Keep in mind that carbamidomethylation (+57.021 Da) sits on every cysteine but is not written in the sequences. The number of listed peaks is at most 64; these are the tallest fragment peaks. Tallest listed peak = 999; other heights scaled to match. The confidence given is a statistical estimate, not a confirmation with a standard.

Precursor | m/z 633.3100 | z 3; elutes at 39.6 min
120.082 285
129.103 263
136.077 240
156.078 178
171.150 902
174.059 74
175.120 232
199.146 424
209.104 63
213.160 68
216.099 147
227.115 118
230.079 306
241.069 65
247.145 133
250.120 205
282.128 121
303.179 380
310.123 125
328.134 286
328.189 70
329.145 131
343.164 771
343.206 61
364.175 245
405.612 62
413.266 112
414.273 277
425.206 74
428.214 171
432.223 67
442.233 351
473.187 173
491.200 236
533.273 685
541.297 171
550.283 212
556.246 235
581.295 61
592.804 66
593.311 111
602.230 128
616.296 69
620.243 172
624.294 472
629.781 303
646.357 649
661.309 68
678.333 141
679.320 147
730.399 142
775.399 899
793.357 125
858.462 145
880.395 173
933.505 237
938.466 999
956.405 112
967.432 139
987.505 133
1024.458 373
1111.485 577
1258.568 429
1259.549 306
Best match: VVNDLVFSGSSDQSVHAH [0.99]
PTMs: none; Calculated monoisotopic mass: 1896.8966 Da; Precursor mass error: +6.1 ppm; Share of listed intensity explained: 42%; Protein match: Zinc finger protein 106 (ZNF106, Q9H2Y7); Position in protein: 1708-1725; Protein's organism: Homo sapiens; Measured neutral mass: 1896.908 Da; Stretches of unproven order: N3-D4, S14-V15
Fragment assignments:
y1 156.078
y2 227.115
y3 364.175
y5 550.283
y6 678.333
y7 793.357
y8 880.395
y9 967.432
y10 1024.458
y11 1111.485
y11 2+ 556.246
y12 1258.568
y12 2+ 629.781
y13 2+ 679.320
b2 199.146
b4 428.214
b5 541.297
y2-H2O 209.104
y6-NH3 661.309
a2 171.150
int(DLV) 328.189
int(NDL) 343.164
int(VNDL) 442.233
immonium F 120.082

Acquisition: organism=Homo sapiens. Which fragmentation method? HCD.